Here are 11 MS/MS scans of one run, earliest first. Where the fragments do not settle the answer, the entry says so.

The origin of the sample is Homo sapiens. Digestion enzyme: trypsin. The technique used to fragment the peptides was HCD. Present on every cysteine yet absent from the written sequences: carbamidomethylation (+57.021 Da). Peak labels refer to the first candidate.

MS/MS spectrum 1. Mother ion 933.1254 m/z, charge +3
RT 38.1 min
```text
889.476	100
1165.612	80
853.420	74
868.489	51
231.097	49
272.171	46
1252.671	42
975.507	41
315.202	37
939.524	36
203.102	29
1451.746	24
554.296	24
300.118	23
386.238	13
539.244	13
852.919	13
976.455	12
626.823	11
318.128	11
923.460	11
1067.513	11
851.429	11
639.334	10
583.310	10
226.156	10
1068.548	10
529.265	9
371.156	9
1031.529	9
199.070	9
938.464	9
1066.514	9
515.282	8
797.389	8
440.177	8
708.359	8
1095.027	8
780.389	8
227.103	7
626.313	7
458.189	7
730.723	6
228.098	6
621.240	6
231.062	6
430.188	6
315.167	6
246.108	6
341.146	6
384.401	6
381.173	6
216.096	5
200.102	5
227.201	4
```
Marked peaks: 315.202 [y3 +PAK] | 386.238 [y4 +A] | 515.282 [y5 +E] | 868.489 [y8 +PKQ] | 939.524 [y9 +A] | 1165.612 [y11 +PE] | 583.310 [y11++] | 1252.671 [y12 +S] | 626.823 [y12++] | 1451.746 [y14 +AQ] | 231.097 [b2 +TE] | 318.128 [b3 +S] | 626.313 [y6-NH3] | 300.118 [b3-H2O] | 371.156 [b4-H2O] | 458.189 [b5-H2O] | 203.102 [a2] | 200.102 [internal AQ] | 216.096 [internal QS] | 226.156 [internal PK] | 227.103 [internal PE] | 228.098 [internal SAS-H2O] | 246.108 [internal SAS] | 315.167 [internal SVQ] | 554.296 [internal PKQEA]
Plausible peptides: {"TESASVQGRN[Deamidated]TDVAQSPEAPKQEAPAK": "possible", "TESASVQ[Deamidated]GRNTDVAQSPEAPKQEAPAK": "unlikely", "TESASVQGRNTDVAQSPEAPKQEAPAK selected as M+1": "unlikely"}
Measured neutral mass: 2796.354 Da

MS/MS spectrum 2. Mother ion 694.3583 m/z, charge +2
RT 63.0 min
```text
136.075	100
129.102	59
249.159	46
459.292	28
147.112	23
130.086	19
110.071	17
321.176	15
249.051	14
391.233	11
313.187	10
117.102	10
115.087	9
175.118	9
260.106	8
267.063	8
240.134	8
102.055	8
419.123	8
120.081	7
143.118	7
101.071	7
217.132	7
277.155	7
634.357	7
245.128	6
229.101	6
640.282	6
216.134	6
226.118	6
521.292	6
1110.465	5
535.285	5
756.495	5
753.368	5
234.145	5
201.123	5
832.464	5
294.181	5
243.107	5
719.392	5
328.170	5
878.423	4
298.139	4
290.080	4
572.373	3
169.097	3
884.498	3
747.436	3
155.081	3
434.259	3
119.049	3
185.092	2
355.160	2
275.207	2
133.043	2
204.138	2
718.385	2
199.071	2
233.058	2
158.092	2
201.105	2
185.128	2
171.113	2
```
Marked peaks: 147.112 [y1 +K] | 294.181 [y2 +F] | 391.233 [y3 +P] | 535.285 [y5 +GS] | 634.357 [y6 +V] | 747.436 [y7 +I] | 884.498 [y8 +H] | 640.282 [b6] | 753.368 [b7 +I] | 129.102 [y1-H2O] | 130.086 [y1-NH3] | 277.155 [y2-NH3] | 260.106 [b3-H2O] | 101.071 [Imm-Q] | 110.071 [Imm-H] | 120.081 [Imm-F] | 136.075 [Imm-Y]
Plausible peptides: {"YGGPQHIVGSPFK selected as M+1": "probable"}
Calculated mass: 1385.7092 Da
Bond coverage: 7 of 12
Measured neutral mass: 1386.702 Da (M+1 peak)
Order not fixed by the main ion series: Y1-Q5, G9-S10

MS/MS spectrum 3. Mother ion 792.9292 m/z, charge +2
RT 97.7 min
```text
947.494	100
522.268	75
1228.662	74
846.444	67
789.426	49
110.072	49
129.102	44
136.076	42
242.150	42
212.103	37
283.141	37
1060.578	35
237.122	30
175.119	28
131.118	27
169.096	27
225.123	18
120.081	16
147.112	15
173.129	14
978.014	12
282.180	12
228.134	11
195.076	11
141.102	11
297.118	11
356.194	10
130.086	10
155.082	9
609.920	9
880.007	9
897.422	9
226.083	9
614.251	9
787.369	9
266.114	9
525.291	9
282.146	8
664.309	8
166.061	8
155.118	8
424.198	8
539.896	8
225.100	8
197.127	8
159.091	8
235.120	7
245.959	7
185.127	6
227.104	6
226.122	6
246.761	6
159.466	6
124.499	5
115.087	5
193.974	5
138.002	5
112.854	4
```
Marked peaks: 175.119 [y1 +R] | 522.268 [y4 +PYS] | 789.426 [y7 +PAV] | 846.444 [y8 +G] | 947.494 [y9 +T] | 1060.578 [y10 +I] | 1228.662 [y12 +PA] | 242.150 [b2 +LQ] | 356.194 [b3 +N] | 225.123 [b2-NH3] | 141.102 [internal PA-CO] | 155.082 [internal GP] | 169.096 [internal PA] | 185.127 [internal AI] | 197.127 [internal VP] | 212.103 [internal NP] | 282.180 [internal PAI] | 283.141 [internal NPA] | 136.076 [Imm-Y]
Plausible peptides: {"LQNPAITGPAVPYSR selected as M+1": "probable"}
Calculated mass: 1582.8467 Da
Bond coverage: 8 of 14
Measured neutral mass: 1583.844 Da (M+1 peak)
Order not fixed by the main ion series: L1-Q2, P4-A5, P9-V11, P12-S14

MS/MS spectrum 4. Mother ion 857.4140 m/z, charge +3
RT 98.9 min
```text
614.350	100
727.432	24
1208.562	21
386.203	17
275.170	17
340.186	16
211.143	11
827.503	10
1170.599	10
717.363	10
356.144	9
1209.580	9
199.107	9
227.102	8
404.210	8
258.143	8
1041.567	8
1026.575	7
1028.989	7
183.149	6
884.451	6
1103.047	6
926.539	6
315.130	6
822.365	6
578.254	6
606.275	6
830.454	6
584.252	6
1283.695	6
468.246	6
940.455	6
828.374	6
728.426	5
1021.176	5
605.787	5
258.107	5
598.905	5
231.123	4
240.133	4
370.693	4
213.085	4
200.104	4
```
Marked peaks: 275.170 [y2 +QK] | 404.210 [y3 +E] | 614.350 [y5 +PL] | 727.432 [y6 +L] | 926.539 [y8 +AQ] | 1041.567 [y9 +D] | 1170.599 [y10 +E] | 1283.695 [y11 +I] | 199.107 [b2 +TP] | 578.254 [b10++] | 822.365 [b14++] | 258.143 [y2-NH3] | 386.203 [y3-H2O] | 183.149 [internal LP-CO] | 200.104 [internal AQ] | 211.143 [internal LP] | 227.102 [internal PE] | 258.107 [internal EQ] | 315.130 [internal DAQ] | 340.186 [internal PLE] | 356.144 [internal PEE] | 468.246 [internal PLEQ]
Plausible peptides: {"TPEEMKHSQSMIEDAQLPLEQK selected as M+1": "probable"}
Calculated mass: 2568.2200 Da
Bond coverage: 10 of 21
Measured neutral mass: 2569.220 Da (M+1 peak)
Order not fixed by the main ion series: T1-P2, E3-S10, A15-Q16, P18-L19, Q21-K22

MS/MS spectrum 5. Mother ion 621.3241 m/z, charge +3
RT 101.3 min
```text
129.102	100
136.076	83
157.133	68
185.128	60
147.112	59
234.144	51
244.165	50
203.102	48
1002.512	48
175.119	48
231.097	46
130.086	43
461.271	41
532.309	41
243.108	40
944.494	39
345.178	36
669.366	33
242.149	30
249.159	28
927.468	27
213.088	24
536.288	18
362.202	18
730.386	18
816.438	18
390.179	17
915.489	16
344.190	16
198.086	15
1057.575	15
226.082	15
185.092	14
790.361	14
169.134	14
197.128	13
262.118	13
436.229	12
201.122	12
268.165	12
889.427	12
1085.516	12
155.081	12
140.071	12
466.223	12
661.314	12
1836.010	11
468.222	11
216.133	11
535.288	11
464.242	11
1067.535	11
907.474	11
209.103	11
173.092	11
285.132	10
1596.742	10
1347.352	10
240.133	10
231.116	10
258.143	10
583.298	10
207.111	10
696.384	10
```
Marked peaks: 147.112 [y1 +K] | 234.144 [y2 +S] | 362.202 [y3 +Q] | 461.271 [y4 +V] | 532.309 [y5 +A] | 669.366 [y6 +H] | 816.438 [y7 +F] | 944.494 [y8 +Q] | 1057.575 [y9 +L] | 583.298 [y15+++] | 185.128 [b2 +IA] | 129.102 [y1-H2O] | 130.086 [y1-NH3] | 216.133 [y2-H2O] | 344.190 [y3-H2O] | 345.178 [y3-NH3] | 173.092 [y3-NH3++] | 258.143 [y5-NH3++] | 927.468 [y8-NH3] | 268.165 [b3-H2O] | 157.133 [a2] | 390.179 [internal FNQ] | 436.229 [internal HAVQ]
Plausible peptides: {"IATEFNQLQFHAVQSK selected as M+1": "probable"}
Calculated mass: 1859.9530 Da
Bond coverage: 11 of 15
Measured neutral mass: 1860.950 Da (M+1 peak)
Order not fixed by the main ion series: T3-Q7

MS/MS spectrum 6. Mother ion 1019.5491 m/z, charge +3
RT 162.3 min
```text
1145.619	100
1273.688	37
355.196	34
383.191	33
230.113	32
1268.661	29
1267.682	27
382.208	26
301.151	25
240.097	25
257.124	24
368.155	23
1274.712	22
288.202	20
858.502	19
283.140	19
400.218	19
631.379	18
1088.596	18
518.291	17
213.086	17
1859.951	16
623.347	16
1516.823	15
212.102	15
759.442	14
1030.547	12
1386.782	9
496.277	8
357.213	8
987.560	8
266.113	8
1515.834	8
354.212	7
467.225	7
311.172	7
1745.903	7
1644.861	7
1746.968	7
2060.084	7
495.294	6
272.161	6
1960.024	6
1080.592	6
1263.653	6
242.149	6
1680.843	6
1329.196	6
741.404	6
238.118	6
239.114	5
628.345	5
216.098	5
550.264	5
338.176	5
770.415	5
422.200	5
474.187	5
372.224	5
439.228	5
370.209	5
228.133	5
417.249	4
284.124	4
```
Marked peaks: 288.202 [y2 +LR] | 417.249 [y3 +E] | 518.291 [y4 +T] | 631.379 [y5 +L] | 759.442 [y6 +Q] | 858.502 [y7 +V] | 987.560 [y8 +E] | 1088.596 [y9 +T] | 1145.619 [y10 +G] | 1273.688 [y11 +K] | 1386.782 [y12 +L] | 1515.834 [y13 +E] | 1644.861 [y14 +E] | 1745.903 [y15 +T] | 1859.951 [y16 +N] | 2060.084 [y18 +TV] | 1030.547 [y18++] | 230.113 [b2 +QT] | 301.151 [b3 +A] | 400.218 [b4 +V] | 628.345 [y11-H2O++] | 1263.653 [y22-NH3++] | 212.102 [b2-H2O] | 213.086 [b2-NH3] | 283.140 [b3-H2O] | 284.124 [b3-NH3] | 382.208 [b4-H2O] | 383.191 [b4-NH3] | 495.294 [b5-H2O] | 496.277 [b5-NH3] | 623.347 [b6-H2O] | 372.224 [a4] | 216.098 [internal NT] | 228.133 [internal QV] | 242.149 [internal LQ] | 257.124 [internal QQ] | 272.161 [internal TAV] | 370.209 [internal LQQ]
Plausible peptides: {"QTAVLQQQVTVNTEELKGTEVQLTELR selected as M+1": "likely", "QTAVLQQ[Deamidated]QVTVNTEELKGTEVQLTELR": "unlikely"}
Measured neutral mass: 3055.625 Da (M+1 peak)

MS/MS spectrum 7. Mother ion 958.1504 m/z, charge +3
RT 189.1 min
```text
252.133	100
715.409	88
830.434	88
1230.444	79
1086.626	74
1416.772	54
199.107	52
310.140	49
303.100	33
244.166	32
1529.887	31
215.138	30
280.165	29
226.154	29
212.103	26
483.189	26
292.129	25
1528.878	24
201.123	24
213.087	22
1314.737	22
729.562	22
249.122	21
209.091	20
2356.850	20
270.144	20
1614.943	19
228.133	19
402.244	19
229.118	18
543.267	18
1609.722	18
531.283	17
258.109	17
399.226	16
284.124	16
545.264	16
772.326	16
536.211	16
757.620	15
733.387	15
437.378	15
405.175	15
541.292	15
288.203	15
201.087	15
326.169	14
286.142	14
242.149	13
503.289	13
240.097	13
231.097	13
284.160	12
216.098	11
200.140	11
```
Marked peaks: 288.203 [y2 +LR] | 402.244 [y3 +N] | 531.283 [y4 +E] | 715.409 [y6 +AL] | 830.434 [y7 +D] | 1086.626 [y9 +KK] | 1314.737 [y11 +EV] | 1528.878 [y13 +LT] | 252.133 [internal PTA-H2O] | 270.144 [internal PTA] | 399.226 [internal PSLT] | 1529.887 [y13 isotope]
Plausible peptides: {"[Carbamyl]-MEPTAPSLTEEDLTEVKKDALENLR": "probable"}
Calculated mass: 2871.4172 Da
Bond coverage: 8 of 24
Measured neutral mass: 2871.429 Da
Order not fixed by the main ion series: M1-D12, L13-T14, E15-V16, A20-L21, L24-R25

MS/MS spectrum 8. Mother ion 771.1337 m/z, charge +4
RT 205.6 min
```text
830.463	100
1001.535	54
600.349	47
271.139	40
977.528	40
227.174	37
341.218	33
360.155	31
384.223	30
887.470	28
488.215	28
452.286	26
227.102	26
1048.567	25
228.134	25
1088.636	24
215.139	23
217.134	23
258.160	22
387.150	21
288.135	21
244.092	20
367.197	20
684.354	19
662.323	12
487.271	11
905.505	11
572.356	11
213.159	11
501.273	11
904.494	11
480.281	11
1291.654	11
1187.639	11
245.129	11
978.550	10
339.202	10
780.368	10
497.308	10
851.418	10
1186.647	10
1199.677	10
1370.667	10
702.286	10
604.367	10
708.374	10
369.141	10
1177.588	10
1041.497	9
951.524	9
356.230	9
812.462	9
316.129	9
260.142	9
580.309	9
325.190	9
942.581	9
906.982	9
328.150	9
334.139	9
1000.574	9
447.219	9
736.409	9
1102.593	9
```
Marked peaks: 604.367 [y5] | 830.463 [y7 +PE] | 977.528 [y8 +F] | 1048.567 [y9 +A] | 1291.654 [y11 +NE] | 260.142 [b2 +MK] | 487.271 [b4 +NL] | 600.349 [b5 +I] | 812.462 [y7-H2O] | 580.309 [y10-H2O++] | 572.356 [a5] | 328.150 [internal PET] | 341.218 [internal NLI] | 356.230 [internal KNL] | 360.155 [internal PFD] | 684.354 [internal PETKLD]
Plausible peptides: {"MKNLIPFDQ[Deamidated]MTIEDLNEAFPETKLDK": "likely", "MKNLIPFDQMTIEDLNEAFPETKLDK selected as M+1": "unlikely"}
Measured neutral mass: 3080.506 Da

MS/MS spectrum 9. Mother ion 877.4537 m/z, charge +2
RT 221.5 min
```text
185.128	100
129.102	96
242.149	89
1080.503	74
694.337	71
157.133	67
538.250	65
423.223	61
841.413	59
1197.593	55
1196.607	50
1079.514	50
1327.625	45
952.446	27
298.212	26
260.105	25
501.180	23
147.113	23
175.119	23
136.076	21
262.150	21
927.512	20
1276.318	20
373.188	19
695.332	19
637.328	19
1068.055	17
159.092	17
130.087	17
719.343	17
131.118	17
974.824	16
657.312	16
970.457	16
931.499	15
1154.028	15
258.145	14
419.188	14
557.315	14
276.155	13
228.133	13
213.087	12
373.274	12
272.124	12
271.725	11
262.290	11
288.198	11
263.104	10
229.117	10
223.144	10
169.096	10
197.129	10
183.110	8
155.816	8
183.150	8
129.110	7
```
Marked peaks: 147.113 [y1 +K] | 276.155 [y2 +E] | 423.223 [y3 +F] | 538.250 [y4 +D] | 637.328 [y5 +V] | 694.337 [y6 +G] | 841.413 [y7 +F] | 1196.607 [y10 +VQQ] | 1327.625 [y11 +M] | 185.128 [b2 +AL] | 298.212 [b3 +L] | 557.315 [b5 +QM] | 129.102 [y1-H2O] | 130.087 [y1-NH3] | 258.145 [y2-H2O] | 952.446 [y8-NH3] | 1079.514 [y9-H2O] | 1080.503 [y9-NH3] | 719.343 [y12-H2O++] | 157.133 [a2] | 228.133 [internal VQ] | 242.149 [internal LQ] | 260.105 [internal QM] | 263.104 [internal DF] | 272.124 [internal GVD] | 373.188 [internal LQM]
Plausible peptides: {"ALLQMVQQFGVDFEK selected as M+1": "probable"}
Calculated mass: 1751.8916 Da
Bond coverage: 11 of 14
Measured neutral mass: 1752.893 Da (M+1 peak)
Order not fixed by the main ion series: A1-L2, V6-Q8

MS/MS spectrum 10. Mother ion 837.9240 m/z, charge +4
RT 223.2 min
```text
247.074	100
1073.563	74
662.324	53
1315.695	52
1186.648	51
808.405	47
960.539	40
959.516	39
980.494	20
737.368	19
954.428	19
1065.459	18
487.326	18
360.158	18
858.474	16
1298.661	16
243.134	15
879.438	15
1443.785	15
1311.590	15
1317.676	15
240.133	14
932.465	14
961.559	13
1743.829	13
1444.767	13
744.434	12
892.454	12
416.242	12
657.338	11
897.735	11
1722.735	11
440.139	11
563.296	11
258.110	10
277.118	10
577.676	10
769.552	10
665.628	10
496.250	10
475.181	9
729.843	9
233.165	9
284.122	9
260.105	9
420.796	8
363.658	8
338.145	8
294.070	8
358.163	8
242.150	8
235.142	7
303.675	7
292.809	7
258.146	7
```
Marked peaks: 487.326 [y4] | 744.434 [y6 +QE] | 858.474 [y7 +N] | 959.516 [y8 +T] | 1073.563 [y9 +N] | 1186.648 [y10 +I] | 1315.695 [y11 +E] | 1443.785 [y12 +K] | 247.074 [b2 +DM] | 360.158 [b3 +I] | 475.181 [b4 +D] | 1298.661 [y11-NH3] | 240.133 [internal EK-H2O] | 243.134 [internal LE] | 258.110 [internal QE] | 258.146 [internal EK] | 277.118 [internal FE]
Plausible peptides: {"DMIDLEANFEKIENELKEINTNQEALKR selected as M+1": "likely", "DMIDLEAN[Deamidated]FEKIENELKEINTNQEALKR": "unlikely", "DMIDLEANFEKIEN[Deamidated]ELKEINTNQEALKR": "unlikely"}
Measured neutral mass: 3347.667 Da (M+1 peak)

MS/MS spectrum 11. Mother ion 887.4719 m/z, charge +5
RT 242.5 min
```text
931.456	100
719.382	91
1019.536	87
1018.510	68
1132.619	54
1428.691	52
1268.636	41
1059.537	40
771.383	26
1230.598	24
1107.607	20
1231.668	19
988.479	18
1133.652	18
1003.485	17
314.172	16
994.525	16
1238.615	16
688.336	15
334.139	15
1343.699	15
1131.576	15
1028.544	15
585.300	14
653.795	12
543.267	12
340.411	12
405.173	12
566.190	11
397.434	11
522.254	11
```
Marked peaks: 719.382 [y6] | 931.456 [y8 +PD] | 1131.576 [y10 +LS] | 1268.636 [y11 +H] | 1003.485 [y17++] | 1059.537 [b9] | 314.172 [internal LAE] | 405.173 [internal EQF]
Plausible peptides: {"VFAENKEIQKLAEQFVLLNLVYETTDKHLSPDGQYVPR selected as M+1": "possible"}
Measured neutral mass: 4432.323 Da (M+1 peak)